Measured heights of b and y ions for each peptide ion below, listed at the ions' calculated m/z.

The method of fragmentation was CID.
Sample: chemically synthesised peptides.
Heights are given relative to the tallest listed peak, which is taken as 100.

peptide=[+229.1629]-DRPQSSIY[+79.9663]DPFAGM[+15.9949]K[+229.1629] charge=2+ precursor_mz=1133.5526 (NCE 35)
<peaks>
345.1971 2 [b(1)]
376.2757 8 [y(1)]
501.2982 5 [b(2)]
523.3112 1 [y(2)]
580.3326 4 [y(3)]
627.2774 1 [y(8)^2]
628.7973 2 [b(8)^2]
651.3697 3 [y(4)]
686.3108 1 [b(9)^2]
726.4096 6 [b(4)]
727.3354 1 [y(10)^2]
734.8372 2 [b(10)^2]
798.4381 1 [y(5)]
808.3714 1 [b(11)^2]
813.4417 8 [b(5)]
872.4007 2 [b(13)^2]
895.4909 100 [y(6)]
900.4736 3 [b(6)]
945.9184 5 [b(14)^2]
961.4576 23 [y(14)^2]
1010.5178 6 [y(7)]
1013.5577 4 [b(7)]
1253.5475 1 [y(8)]
1256.5874 6 [b(8)]
1366.6316 2 [y(9)]
1371.6144 94 [b(9)]
1453.6636 3 [y(10)]
1540.6956 1 [y(11)]
1615.7355 2 [b(11)]
1668.7542 2 [y(12)]
1686.7726 4 [b(12)]
1743.7941 1 [b(13)]
1765.8070 3 [y(13)]
1890.8295 2 [b(14)]
1921.9081 3 [y(14)]
</peaks>

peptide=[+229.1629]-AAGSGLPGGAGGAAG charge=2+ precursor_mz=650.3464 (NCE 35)
<peaks>
301.2073 1 [b(1)]
332.1565 3 [y(5)]
372.2444 1 [b(2)]
403.1936 1 [y(6)]
460.2150 2 [y(7)]
516.2979 2 [b(4)]
517.2365 2 [y(8)]
573.3194 2 [b(5)]
614.2892 100 [y(9)]
686.4034 89 [b(6)]
784.3948 2 [y(11)]
840.4777 2 [b(8)]
897.4991 2 [b(9)]
968.5363 3 [b(10)]
</peaks>

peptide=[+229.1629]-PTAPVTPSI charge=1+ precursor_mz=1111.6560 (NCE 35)
<peaks>
417.2344 1 [y(4)]
428.2707 13 [b(2)]
499.3078 52 [b(3)]
596.3605 5 [b(4)]
613.3555 9 [y(6)]
684.3926 2 [y(7)]
695.4290 42 [b(5)]
796.4766 100 [b(6)]
893.5294 1 [b(7)]
980.5614 13 [b(8)]
</peaks>

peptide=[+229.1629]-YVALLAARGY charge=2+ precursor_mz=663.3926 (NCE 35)
<peaks>
239.1026 3 [y(2)]
382.2267 3 [y(7)^2]
393.2336 47 [b(1)]
395.2037 11 [y(3)]
417.7452 4 [y(8)^2]
466.2408 8 [y(4)]
467.2794 4 [y(9)^2]
492.3019 35 [b(2)]
537.2780 24 [y(5)]
544.3449 100 [b(8)^2]
563.3391 55 [b(3)]
572.8557 19 [b(9)^2]
650.3621 19 [y(6)]
676.4232 55 [b(4)]
763.4461 20 [y(7)]
789.5072 46 [b(5)]
834.4832 52 [y(8)]
860.5443 43 [b(6)]
931.5814 23 [b(7)]
933.5516 58 [y(9)]
</peaks>

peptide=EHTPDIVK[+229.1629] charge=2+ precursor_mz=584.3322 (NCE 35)
<peaks>
267.1088 24 [b(2)]
352.2312 2 [y(4)^2]
368.1565 25 [b(3)]
376.2757 26 [y(1)]
396.6980 1 [b(7)^2]
400.7576 4 [y(5)^2]
451.2814 9 [y(6)^2]
465.2092 1 [b(4)]
475.3441 23 [y(2)]
519.8109 5 [y(7)^2]
588.4282 5 [y(3)]
693.3203 4 [b(6)]
703.4551 3 [y(4)]
792.3887 5 [b(7)]
800.5079 100 [y(5)]
901.5556 21 [y(6)]
</peaks>